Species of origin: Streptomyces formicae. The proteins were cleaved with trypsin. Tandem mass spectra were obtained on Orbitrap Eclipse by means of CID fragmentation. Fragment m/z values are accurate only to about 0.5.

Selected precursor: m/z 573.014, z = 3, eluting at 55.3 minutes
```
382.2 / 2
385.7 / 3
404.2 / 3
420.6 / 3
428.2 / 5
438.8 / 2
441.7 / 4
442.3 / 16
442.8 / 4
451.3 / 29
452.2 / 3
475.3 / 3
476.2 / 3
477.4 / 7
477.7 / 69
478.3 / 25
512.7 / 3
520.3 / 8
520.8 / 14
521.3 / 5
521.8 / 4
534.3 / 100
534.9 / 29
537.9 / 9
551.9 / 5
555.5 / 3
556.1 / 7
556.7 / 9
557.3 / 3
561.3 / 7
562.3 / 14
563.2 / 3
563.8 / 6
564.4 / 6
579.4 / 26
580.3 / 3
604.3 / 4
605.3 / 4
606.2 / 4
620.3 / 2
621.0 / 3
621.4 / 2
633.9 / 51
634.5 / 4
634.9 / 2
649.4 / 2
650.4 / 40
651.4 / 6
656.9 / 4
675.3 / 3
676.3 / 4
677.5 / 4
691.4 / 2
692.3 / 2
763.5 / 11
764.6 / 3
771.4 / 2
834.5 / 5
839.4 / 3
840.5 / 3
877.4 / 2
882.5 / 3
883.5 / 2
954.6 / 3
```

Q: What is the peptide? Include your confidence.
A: [+304.2071]-AHAEGLAIAQK[+304.2071] (almost certain)

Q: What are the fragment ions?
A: 451.3 y1, 579.4 y2, 650.4 y3, 763.5 y4, 834.5 y5, 442.3 b6++, 954.6 b7, 477.7 b7++, 534.3 b8++, 633.9 b10++, 562.3 y2-NH3, 452.2 y1 isotope, 563.2 y2-NH3 isotope, 580.3 y2 isotope, 651.4 y3 isotope, 764.6 y4 isotope

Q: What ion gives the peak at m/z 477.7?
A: Peak m/z 477.7 -> b7++: the first 7 residues (AHAEGLA), charge 2+.

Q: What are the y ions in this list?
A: y1, y2, y3, y4 and y5.

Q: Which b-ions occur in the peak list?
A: b6, b7, b8 and b10.